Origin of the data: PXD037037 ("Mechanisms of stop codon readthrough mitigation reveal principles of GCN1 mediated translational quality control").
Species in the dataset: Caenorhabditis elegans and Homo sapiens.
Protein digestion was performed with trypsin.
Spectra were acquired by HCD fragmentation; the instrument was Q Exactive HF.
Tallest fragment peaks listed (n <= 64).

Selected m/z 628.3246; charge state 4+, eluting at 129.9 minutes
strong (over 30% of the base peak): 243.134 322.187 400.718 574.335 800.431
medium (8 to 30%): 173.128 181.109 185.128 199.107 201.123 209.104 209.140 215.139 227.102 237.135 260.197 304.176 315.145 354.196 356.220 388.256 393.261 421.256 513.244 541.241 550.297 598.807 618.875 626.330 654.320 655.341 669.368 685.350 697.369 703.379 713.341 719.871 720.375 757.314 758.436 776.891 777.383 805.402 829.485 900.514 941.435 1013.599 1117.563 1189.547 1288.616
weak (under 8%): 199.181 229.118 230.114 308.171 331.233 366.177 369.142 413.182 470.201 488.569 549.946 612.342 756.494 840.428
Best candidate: LAHVEFEDVRIENGTPEWGALK
How sure: 99%
Next best: -
Mods: none | Elemental formula: C113H172N30O35 | Calculated monoisotopic mass: 2509.2601 Da | Precursor mass error: +3.6 ppm | Matched intensity: 76% | Bond coverage: 16 of 21 | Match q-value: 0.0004 | From protein: glutathione transferase (gst-24, Q93694) | Residues: 24-45 | Precursor neutral mass: 2509.269 Da | Residues whose order the peaks leave open: L1-A2, E7-D8, V9-R10, I11-E12, L21-K22
Ions assigned: internal AH-CO = 181.11, b2 = 185.13, internal TP = 199.11, internal VE-CO = 201.12, internal AH = 209.10, internal HV-CO = 209.14, internal IE-CO = 215.14, internal PE = 227.10, internal VE = 229.12, internal HV = 237.14, internal IE = 243.13, y2 = 260.20, b3-H2O = 304.18, internal AHV = 308.17, internal WGA = 315.15, b3 = 322.19, y3 = 331.23, internal HVE = 366.18, y4 = 388.26, a4 = 393.26, y7 2+ = 400.72, internal PEW = 413.18, b4 = 421.26, internal PEWG = 470.20, internal HVEF = 513.24, internal PEWGA = 541.24, b5 = 550.30, y5 = 574.34, b10 2+ = 598.81, internal PEWGAL = 654.32, a6 = 669.37, b6 = 697.37, y6 = 703.38, b12 2+ = 719.87, b12 2+ M+1 = 720.38, b13 2+ = 776.89, y7 = 800.43, b14 2+ = 805.40, b8 = 941.44